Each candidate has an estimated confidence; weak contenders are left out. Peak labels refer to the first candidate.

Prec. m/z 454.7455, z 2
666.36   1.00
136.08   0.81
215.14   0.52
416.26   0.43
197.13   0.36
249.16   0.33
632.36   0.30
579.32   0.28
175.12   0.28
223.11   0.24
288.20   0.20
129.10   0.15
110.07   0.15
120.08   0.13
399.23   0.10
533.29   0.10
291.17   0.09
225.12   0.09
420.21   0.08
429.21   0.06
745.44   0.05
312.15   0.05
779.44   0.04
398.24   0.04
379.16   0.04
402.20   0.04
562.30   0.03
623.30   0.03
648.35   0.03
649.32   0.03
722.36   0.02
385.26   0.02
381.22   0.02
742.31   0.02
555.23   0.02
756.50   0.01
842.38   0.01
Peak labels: 175.12 y1, 288.20 y2, 416.26 y3, 579.32 y4, 666.36 y5, 779.44 y6, 399.23 y3-NH3, 562.30 y4-NH3, 648.35 y5-H2O, 649.32 y5-NH3, 225.12 b2-H2O, 312.15 b3-H2O, 215.14 a2, 379.16 int. SYQ, 136.08 Imm-Y
Peptide candidates:
1. ELSYQIR (0.99)
Modifications: none | Molecular formula: C40H65N11O13 | Monoisotopic mass: 907.4763 Da | Precursor mass error: +0.1 ppm | Measured neutral mass: 907.476 Da | Stretches of unproven order: none

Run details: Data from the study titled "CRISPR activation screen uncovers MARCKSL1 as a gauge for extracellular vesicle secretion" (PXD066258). The biological material was derived from Homo sapiens. Digestion was done with trypsin. Precursors were fragmented using HCD.